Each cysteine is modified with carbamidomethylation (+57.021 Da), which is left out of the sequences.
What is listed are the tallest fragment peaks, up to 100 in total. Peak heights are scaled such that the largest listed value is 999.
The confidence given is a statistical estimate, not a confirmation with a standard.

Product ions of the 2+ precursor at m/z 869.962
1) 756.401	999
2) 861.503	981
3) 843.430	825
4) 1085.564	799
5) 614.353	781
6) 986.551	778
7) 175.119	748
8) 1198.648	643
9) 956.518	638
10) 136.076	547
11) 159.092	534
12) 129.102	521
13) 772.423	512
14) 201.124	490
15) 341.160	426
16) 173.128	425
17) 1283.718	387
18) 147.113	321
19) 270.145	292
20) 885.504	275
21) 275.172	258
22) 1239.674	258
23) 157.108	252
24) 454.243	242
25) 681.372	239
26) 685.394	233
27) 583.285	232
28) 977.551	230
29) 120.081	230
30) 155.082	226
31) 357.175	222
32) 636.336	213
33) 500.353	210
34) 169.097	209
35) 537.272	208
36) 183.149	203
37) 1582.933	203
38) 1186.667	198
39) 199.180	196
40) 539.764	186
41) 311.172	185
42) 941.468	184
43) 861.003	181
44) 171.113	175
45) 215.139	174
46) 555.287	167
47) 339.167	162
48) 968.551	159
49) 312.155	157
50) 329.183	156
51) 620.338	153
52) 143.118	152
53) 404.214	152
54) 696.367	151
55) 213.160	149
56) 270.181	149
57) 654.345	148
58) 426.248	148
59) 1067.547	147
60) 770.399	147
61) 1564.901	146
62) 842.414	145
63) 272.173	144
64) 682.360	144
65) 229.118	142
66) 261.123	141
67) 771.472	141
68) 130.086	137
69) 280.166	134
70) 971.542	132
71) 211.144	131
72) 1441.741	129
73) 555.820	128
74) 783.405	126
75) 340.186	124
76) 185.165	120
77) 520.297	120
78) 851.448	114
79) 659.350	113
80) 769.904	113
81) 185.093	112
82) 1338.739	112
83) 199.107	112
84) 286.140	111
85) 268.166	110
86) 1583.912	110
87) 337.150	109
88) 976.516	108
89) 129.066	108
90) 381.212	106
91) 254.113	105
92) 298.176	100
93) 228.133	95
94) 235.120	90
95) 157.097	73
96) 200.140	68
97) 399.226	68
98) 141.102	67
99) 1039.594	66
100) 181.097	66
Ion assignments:
- 175.119: y1
- 659.350: y6
- 756.401: y7
- 843.430: y8
- 956.518: y9
- 1085.564: y10
- 1198.648: y11
- 1441.741: y13
- 769.904: y14++
- 201.124: b2
- 298.176: b3
- 783.405: b7
- 157.108: y1-H2O
- 1067.547: y10-H2O
- 280.166: b3-H2O
- 173.128: a2
- 270.181: a3
- 341.160: int. PGW
- 454.243: int. PGWL
- 583.285: int. PGWLE
- 159.092: W immonium
- 770.399: y14++ isotope
Sequence: LSPGWLELSPGGQLER (high, 99%)
Modifications: none
Molecular formula: C78H123N21O24
Calculated mass: 1737.9050 Da
Matched intensity: 35%
Cleavages seen: 9 of 15
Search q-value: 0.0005
Observed mass: 1737.909 Da
Order not fixed by the main ion series: L1-S2, G4-W5, G11-E15
Looks chimeric with: RQVLLSAAEAAEVILR [z=2] - y4 500.353, y7 771.472, b9 968.551, b10 1039.594, b12 1239.674, b13 1338.739, b15 1564.901

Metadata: The sample derives from Mus musculus. Proteins were subjected to digestion with trypsin. Ions fragmented via HCD.